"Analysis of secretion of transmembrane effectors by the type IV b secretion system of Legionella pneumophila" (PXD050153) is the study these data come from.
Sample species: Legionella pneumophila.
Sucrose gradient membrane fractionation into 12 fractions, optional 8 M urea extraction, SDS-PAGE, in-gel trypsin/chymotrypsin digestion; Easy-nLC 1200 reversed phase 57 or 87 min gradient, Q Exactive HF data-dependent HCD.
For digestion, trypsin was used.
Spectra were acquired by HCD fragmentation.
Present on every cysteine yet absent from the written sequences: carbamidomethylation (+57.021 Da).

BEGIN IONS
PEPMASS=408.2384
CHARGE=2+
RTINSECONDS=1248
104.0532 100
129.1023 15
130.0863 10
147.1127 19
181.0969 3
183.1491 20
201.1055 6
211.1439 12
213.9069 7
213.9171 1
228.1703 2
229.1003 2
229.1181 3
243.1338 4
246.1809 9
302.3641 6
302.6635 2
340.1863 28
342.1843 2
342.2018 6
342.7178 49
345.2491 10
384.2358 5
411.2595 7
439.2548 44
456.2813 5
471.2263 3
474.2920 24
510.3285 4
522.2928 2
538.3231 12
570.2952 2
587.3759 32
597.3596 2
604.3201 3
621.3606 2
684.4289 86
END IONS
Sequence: MPIEVVK
ID confidence: 99%
Runners-up: none
Chemical formula: C37H66N8O10S | Bond coverage: 6 of 6 | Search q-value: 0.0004 | Precursor neutral mass: 814.462 Da | Stretches of unproven order: none
Peak labels: 147.11 = y1, 246.18 = y2, 345.25 = y3, 474.29 = y4, 587.38 = y5, 684.43 = y6, 342.72 = y6++, 229.10 = b2, 342.18 = b3, 471.23 = b4, 570.30 = b5, 129.10 = y1-H2O, 130.09 = y1-NH3, 228.17 = y2-H2O, 456.28 = y4-H2O, 201.11 = a2, 183.15 = internal-PI-CO, 211.14 = internal-PI, 229.12 = internal-EV, 243.13 = internal-IE, 340.19 = internal-PIE, 342.20 = internal-IEV, 439.25 = internal-PIEV, 538.32 = internal-PIEVV, 104.05 = Imm-M